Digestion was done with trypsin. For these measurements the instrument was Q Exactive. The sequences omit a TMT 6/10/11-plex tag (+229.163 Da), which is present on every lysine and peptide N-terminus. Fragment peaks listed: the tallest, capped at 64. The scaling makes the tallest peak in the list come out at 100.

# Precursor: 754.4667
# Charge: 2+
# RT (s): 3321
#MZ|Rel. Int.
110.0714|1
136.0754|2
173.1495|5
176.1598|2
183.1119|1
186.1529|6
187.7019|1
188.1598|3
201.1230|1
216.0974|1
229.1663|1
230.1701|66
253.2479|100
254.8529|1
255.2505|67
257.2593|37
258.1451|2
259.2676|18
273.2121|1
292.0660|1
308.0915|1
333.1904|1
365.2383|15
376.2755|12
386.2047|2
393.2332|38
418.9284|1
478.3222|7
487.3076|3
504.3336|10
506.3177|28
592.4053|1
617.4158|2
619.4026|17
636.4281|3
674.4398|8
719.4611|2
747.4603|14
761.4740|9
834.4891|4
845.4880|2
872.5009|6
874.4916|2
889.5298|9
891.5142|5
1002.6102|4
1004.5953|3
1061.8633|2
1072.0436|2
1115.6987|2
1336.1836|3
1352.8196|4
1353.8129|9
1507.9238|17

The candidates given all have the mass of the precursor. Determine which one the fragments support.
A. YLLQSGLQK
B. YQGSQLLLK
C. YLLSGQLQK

Candidate A.

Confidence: firm
Fragment matches:
- 136.0754: imm. Y
- 230.1701: cleaved tag
- 258.1451: int SGL
- 365.2383: a1
- 376.2755: y1
- 386.2047: int LQSG
- 393.2332: b1
- 478.3222: a2
- 487.3076: y2-NH3
- 504.3336: y2
- 506.3177: b2
- 617.4158: y3
- 619.4026: b3
- 674.4398: y4
- 719.4611: a4
- 747.4603: b4
- 761.4740: y5
- 834.4891: b5
- 872.5009: y6-NH3
- 874.4916: b6-NH3
- 889.5298: y6
- 891.5142: b6
- 1002.6102: y7
- 1004.5953: b7
- 1115.6987: y8
- 1507.9238: prec